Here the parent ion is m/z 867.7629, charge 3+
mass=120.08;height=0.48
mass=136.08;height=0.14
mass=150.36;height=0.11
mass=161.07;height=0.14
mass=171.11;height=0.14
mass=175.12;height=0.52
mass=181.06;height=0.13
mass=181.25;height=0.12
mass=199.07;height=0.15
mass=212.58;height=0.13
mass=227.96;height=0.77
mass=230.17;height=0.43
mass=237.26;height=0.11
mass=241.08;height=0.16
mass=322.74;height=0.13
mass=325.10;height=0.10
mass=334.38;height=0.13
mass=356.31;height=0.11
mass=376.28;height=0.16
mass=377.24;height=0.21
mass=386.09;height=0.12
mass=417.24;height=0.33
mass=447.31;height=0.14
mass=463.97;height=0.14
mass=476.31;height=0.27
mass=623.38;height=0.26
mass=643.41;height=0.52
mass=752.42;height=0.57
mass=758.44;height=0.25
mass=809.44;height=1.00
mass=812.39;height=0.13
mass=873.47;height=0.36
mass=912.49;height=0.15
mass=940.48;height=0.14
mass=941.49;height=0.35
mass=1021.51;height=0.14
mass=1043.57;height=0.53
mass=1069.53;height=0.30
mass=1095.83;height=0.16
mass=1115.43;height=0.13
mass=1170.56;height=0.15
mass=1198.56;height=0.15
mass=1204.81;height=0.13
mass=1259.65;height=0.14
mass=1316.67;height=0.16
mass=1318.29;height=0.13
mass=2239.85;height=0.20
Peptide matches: {"[TMT6plex]-FVFEGMEESGSEGLDDLLLER": "90%"}
Elemental formula: C111[13C]4H178N25[15N]O40S | Calculated mass: 2600.2519 Da | Precursor mass error: +5.8 ppm | Share of listed intensity explained: 59% | Bonds covered: 16 of 20 | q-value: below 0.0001 | From protein: Carnosine dipeptidase 2, isoform A (Cndp2, Q8MT58) | Neutral mass: 2600.267 Da | Residues the ladder does not order: S11-E12, G13-L14, L19-E20
Labelled peaks: 809.44 -> b5, 752.42 -> b4, 1043.57 -> y9, 175.12 -> y1, 643.41 -> y5, 120.08 -> imm. F, 230.17 -> cleaved tag, 873.47 -> y7, 417.24 -> y3, 1069.53 -> b7, 476.31 -> b2, 623.38 -> b3, 758.44 -> y6, 377.24 -> b1, 1316.67 -> y12, 1198.56 -> b8, 1259.65 -> y11, 171.11 -> internal-GL, 940.48 -> b6

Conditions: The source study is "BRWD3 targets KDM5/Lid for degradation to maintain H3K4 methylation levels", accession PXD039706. The analysed material came from Drosophila melanogaster. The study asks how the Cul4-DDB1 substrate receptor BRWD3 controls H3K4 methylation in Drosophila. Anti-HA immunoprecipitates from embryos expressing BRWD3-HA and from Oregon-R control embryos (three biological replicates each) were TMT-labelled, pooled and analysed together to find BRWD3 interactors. Sample conditions: material: embryos; time: 18-24 h after egg laying; extract: anti-HA immunoprecipitation; mixed conditions: BRWD3-HA IP and Oregon-R control IP, 3 replicates each. The proteins underwent trypsin digestion. The fragmentation method was HCD, and the measurements were made on Orbitrap Fusion.